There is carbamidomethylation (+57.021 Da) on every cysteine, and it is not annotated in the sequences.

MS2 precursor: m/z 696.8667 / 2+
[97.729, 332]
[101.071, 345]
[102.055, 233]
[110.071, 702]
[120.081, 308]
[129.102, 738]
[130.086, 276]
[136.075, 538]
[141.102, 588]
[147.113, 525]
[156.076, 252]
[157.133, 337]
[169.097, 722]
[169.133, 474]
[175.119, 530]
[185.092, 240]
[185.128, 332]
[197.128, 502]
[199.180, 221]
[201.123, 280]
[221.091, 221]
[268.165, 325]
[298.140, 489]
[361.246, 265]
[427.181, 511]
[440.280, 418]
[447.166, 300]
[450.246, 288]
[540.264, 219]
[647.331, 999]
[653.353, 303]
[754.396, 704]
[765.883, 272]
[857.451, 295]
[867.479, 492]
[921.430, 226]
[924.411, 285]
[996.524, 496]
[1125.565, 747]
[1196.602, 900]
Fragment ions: y1 +K = 147.113; y3 +TL = 361.246; y5 +YE = 653.353; y6 +T = 754.396; y7 +I = 867.479; y8 +E = 996.524; y9 +E = 1125.565; y10 +A = 1196.602; y11 2+ +P = 647.331; b2 +VP = 197.128; b3 +A = 268.165; y1-H2O = 129.102; y1-NH3 = 130.086; a2 = 169.133; int(PA-CO) = 141.102; int(PA) = 169.097; int(PAE) = 298.140; int(PAEE) = 427.181; int(PAEEI) = 540.264; immonium E = 102.055; immonium Y = 136.075
Putative peptide: VPAEEITYETLK
How sure: confident
PTMs: none
Formula: C63H101N13O22
Calculated mass: 1391.7184 Da
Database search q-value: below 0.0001
From protein: Protein EFR3 homolog B (Efr3b, Q6ZQ18)
Protein positions: 716-727
Neutral mass: 1391.719 Da

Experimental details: In terms of species, the sample is from Mus musculus. Conditions of this sample: material: whole brain; genotype: wild type (Grb2 fl/fl control). The proteins underwent trypsin digestion. These are HCD spectra acquired on Q Exactive Plus.